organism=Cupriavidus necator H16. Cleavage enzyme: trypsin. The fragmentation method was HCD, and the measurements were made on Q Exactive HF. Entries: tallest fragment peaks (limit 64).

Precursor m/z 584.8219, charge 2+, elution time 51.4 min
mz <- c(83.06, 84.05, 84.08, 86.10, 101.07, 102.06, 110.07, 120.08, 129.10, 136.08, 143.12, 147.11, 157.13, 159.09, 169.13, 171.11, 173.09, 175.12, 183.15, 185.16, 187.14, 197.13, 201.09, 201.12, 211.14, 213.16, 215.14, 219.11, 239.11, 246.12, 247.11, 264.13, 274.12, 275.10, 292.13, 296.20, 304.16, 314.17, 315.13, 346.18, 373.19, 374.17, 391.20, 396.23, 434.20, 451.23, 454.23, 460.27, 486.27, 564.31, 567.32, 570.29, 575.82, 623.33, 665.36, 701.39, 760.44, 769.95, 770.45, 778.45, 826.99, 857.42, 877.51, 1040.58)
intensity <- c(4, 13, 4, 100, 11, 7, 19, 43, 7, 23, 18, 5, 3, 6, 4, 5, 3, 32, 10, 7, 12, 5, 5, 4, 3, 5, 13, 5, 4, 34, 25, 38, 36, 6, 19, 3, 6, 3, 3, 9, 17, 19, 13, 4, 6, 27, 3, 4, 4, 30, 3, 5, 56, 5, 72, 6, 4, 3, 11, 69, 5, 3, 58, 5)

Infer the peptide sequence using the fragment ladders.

Charge 2+ and m/z 584.8219 put the neutral mass of the precursor at 1167.629 Da.

Take water plus a proton (19.018) as the start and read the y series from the C-terminus:
y1 175.12: +156.10 = R
y2 304.16: +129.04 = E
y3 451.23: +147.07 = F
y4 564.31: +113.08 = L/I
y5 665.36: +101.05 = T
y6 778.45: +113.09 = L/I
y7 877.51: +99.06 = V
y8 1040.58: +163.07 = Y
The last y ion falls 128.06 short of MH+, which corresponds to Q

The b series goes from the N-terminus, and its starting value is a proton (1.007):
b2 292.13: +291.12 = perhaps Q + Y (order unknown)
b3 391.20: +99.07 = V

Record: peptide QYVLTIFER, matched; mass 1167.629 Da, calculated. The ladders do not distinguish L from I.

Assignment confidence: near certain, 99%
Ion assignments:
imm E-H2O 84.05
imm L/I 86.10
a1 101.07
imm E 102.06
imm F 120.08
imm Y 136.08
y1 175.12
int(VL-CO) 185.16
int(LT-CO) 187.14
int(LT-H2O) 197.13
int(VL) 213.16
int(LT) 215.14
a2 264.13
b2-H2O 274.12
b2-NH3 275.10
b2 292.13
y2 304.16
b3-H2O 373.19
b3-NH3 374.17
b3 391.20
y3-NH3 434.20
y3 451.23
b4-H2O 486.27
y4 564.31
p-H2O^2 575.82
y5 665.36
y6-H2O 760.44
y6 778.45
y7 877.51
y8 1040.58